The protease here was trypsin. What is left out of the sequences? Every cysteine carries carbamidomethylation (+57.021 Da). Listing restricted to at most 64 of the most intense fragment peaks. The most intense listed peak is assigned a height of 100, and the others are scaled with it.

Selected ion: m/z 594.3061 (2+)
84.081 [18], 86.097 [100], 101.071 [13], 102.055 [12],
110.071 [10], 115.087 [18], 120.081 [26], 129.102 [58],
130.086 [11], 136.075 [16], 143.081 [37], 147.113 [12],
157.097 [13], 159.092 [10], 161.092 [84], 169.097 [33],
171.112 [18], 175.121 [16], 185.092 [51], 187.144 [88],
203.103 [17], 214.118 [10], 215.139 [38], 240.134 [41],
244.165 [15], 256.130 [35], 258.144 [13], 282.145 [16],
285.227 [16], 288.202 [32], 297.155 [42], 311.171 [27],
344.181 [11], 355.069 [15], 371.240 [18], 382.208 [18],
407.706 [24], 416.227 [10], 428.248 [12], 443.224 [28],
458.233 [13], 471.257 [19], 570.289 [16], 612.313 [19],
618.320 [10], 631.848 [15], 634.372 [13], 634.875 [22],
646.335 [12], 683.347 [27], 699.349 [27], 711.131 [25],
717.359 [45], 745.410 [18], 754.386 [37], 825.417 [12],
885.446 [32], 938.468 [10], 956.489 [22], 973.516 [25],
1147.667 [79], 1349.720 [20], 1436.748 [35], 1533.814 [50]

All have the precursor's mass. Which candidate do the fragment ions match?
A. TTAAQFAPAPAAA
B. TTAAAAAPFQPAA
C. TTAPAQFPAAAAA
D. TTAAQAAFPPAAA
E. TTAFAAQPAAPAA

Chosen: C (TTAPAQFPAAAAA). Matches (b and y ions) = 3 for A, 3 for B, 8 for C, 3 for D and 3 for E.

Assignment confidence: 0.99
Fragment ions: {"Q immonium": 101.071, "F immonium": 120.081, "y2-H2O": 143.081, "y2": 161.092, "b2-H2O": 185.092, "b2": 203.103, "y3-H2O": 214.118, "internal APA": 240.134, "b3-H2O": 256.130, "internal PAQ": 297.155, "internal PAAA": 311.171, "internal PAAAA": 382.208, "y6": 471.257, "b6": 570.289, "internal PAQFPA": 612.313, "y7": 618.320, "b7-H2O": 699.349, "b7": 717.359, "b9": 885.446, "b10-H2O": 938.468, "b10": 956.489}